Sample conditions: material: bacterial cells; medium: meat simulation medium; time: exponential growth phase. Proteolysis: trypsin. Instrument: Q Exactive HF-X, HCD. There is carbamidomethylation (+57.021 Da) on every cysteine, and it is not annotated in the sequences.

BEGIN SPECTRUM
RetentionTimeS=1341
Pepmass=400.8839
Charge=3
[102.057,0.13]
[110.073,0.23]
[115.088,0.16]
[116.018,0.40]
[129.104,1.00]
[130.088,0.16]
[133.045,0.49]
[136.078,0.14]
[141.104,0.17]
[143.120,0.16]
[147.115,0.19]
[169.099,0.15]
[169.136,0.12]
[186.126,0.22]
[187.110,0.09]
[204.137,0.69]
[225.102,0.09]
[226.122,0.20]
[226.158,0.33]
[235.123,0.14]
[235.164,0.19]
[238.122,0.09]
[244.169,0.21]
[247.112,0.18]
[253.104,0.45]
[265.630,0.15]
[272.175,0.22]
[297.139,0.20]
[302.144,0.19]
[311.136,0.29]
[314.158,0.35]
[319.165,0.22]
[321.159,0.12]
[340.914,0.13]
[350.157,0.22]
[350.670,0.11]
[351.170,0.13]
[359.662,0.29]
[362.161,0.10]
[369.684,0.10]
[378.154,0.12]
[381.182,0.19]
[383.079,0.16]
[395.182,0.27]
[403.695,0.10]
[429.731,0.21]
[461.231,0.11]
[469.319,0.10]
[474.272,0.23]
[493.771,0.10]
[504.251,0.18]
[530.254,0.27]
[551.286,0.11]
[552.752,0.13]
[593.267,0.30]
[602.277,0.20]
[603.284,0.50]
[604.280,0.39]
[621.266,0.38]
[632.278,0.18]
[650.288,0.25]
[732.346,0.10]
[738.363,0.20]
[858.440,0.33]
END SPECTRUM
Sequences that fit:
1) VDKPASETTPR (probable)
Modifications: none
Formula: C50H85N15O19
Calculated mass: 1199.6146 Da
Error: +12.7 ppm
Intensity explained: 8%
Bonds covered: 5 of 10
Source protein: S1 domain-containing RNA-binding protein (RAK27_04210, A0AAW9JZX4)
Residues: 77-87
Organism: Carnobacterium maltaromaticum
Interpreted peaks:
y8	858.44
y4	474.27
y2	272.18
E immonium	102.06
y10^2+	551.29
y9^2+	493.77
a2	187.11